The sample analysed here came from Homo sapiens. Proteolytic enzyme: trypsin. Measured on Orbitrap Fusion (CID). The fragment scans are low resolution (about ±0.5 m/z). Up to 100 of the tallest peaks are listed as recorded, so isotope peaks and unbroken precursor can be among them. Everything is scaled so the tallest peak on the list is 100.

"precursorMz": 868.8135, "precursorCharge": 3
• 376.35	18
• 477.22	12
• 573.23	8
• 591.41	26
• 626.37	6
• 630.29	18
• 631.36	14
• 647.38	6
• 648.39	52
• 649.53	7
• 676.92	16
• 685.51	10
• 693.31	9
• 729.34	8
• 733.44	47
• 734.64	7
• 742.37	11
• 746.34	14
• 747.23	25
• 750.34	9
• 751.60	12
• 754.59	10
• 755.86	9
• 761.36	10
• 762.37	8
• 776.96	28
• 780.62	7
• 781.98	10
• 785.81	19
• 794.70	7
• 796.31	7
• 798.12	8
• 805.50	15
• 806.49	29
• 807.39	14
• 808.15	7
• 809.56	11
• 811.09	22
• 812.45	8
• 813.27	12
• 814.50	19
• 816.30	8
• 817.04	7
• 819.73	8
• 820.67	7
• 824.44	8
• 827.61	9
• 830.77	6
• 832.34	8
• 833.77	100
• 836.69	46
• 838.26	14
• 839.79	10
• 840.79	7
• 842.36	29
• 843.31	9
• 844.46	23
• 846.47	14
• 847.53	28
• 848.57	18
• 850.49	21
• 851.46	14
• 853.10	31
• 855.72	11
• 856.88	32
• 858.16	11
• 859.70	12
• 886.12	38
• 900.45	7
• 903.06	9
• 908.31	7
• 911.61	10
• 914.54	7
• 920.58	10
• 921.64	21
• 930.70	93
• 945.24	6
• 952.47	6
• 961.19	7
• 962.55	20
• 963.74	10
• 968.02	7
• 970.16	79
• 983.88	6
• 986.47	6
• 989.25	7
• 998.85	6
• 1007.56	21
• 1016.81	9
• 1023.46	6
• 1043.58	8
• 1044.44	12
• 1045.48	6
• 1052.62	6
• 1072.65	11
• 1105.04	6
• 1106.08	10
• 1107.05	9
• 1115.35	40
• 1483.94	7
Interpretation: [+229.1629]-TSNFALVGSYTLSLSSVGNTK[+229.1629], confident, 99%
Monoisotopic mass: 2603.4212 Da; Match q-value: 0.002; Protein match: Anillin (ANLN, Q9NQW6); Protein positions: 936-956; Protein's organism: Homo sapiens; Precursor neutral mass: 2603.419 Da; Residues the ladder does not order: T1-V7, G8-L12, S13-L14, S16-V17
Peak labels:
376.35: y1+
477.22: y2+
591.41: y3+
626.37: b10-H2O++
648.39: y4+
649.53: y4+ isotope
676.92: b11-H2O++
733.44: b12-H2O++ or b5-NH3+
742.37: b12++
750.34: b5+ or y12++
776.96: b13-H2O++
833.77: b14-H2O++
846.47: b6-NH3+
886.12: b15++
920.58: b16-H2O++
921.64: y7+
962.55: b7+
970.16: b17-H2O++
1007.56: b18++
1106.08: b20-H2O++
1115.35: b20++
1483.94: b12+